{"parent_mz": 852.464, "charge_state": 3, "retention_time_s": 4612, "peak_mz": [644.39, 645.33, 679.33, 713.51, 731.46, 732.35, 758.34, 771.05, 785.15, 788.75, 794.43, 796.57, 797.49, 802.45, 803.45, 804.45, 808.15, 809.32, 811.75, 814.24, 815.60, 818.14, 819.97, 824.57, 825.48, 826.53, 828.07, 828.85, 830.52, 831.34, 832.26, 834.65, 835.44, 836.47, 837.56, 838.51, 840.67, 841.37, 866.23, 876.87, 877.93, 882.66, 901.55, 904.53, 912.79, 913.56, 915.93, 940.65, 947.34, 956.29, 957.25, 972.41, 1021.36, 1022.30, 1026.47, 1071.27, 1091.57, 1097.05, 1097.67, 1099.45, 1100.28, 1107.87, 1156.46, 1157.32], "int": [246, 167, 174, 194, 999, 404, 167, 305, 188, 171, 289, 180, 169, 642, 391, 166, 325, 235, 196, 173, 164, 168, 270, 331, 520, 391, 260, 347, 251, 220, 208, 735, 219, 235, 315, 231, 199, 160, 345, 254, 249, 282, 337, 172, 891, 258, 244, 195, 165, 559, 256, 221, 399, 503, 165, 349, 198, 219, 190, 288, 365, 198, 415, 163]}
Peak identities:
y6 644.39
y7 731.46
y7 iso1 732.35
y8 802.45
y8 iso1 803.45
b8 825.48
b17^2 828.07
y17^2 837.56
y18^2 866.23
y9 901.55
b23^2 1097.05
Match: AVN(+0.98)DIVLVGSTSIVDGLVASPLASEK
ID confidence: tentative
Neutral mass: 2554.370 Da

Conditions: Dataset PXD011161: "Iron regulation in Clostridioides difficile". Species: Clostridioides difficile 050-P50-2011. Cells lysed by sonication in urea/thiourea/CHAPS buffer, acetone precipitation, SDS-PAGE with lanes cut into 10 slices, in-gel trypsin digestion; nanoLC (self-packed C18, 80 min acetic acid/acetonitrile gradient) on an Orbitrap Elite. The sample: material: cells (cytoplasmic proteome); genotype: wild type; treatment: low iron; dose: 0.2 µM iron; time: exponential growth phase; medium: Clostridium difficile minimal medium (CDMM). Proteins were proteolysed with trypsin. Fragmentation by CID; spectra measured on LTQ Orbitrap Elite. The fragment scans are low resolution (about ±0.5 m/z).